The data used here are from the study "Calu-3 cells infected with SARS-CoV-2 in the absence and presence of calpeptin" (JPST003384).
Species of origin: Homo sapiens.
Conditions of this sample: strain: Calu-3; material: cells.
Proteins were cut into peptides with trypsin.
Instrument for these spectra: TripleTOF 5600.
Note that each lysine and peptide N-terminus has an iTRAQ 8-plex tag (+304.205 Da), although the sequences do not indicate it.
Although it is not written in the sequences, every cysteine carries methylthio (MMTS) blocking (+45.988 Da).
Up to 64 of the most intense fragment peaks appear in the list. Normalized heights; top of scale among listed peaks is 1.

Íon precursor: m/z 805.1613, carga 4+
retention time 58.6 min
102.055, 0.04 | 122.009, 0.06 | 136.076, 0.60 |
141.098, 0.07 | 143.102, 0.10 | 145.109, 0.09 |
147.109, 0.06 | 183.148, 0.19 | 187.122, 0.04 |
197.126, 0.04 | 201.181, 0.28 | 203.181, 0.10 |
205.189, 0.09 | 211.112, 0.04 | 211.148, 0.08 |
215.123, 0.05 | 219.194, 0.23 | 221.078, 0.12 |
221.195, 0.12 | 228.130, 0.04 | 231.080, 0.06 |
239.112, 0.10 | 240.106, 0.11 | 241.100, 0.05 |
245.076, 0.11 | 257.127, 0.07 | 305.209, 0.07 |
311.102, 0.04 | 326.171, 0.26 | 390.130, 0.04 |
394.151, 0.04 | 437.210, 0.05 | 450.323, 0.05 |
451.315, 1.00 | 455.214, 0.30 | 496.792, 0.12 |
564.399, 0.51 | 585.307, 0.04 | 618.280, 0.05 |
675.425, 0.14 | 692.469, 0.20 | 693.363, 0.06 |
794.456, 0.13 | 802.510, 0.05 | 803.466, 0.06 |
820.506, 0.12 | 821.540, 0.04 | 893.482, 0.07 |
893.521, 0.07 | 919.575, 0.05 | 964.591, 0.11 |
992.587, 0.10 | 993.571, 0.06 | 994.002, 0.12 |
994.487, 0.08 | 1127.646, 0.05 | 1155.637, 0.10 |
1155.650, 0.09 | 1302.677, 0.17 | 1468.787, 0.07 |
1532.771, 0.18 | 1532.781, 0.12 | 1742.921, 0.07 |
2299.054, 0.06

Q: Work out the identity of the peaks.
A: 451.315 y1 +K, 564.399 y2 +L, 692.469 y3 +Q, 820.506 y4 +Q, 919.575 y5 +V, 794.456 b4, 893.521 b5 +V, 992.587 b6 +V, 496.792 b6 2+, 1155.650 b7 +Y, 1302.677 b8 +M(ox), 1532.771 b10 +TE, 1742.921 b12 +PI, 994.002 b14 2+ +DE, 2299.054 b16 +YC, 675.425 y3-NH3, 802.510 y4-H2O, 693.363 b9-H2O 2+, 1468.787 b10-CH4SO, 964.591 a6, 245.076 int. DE, 257.127 int. QQ, 326.171 int. PID, 455.214 int. EPID, 618.280 int. PIDEY, 102.055 imm. E, 136.076 imm. Y

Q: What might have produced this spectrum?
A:
- RGFEVVYM(ox)TEPIDEYCVQQLK: firm

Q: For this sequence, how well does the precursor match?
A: The deviation from the calculated m/z of 805.1602 is +1.3 ppm.

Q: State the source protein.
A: Heat shock protein HSP 90-beta (HSP90AB1, P08238), residues 506 to 526.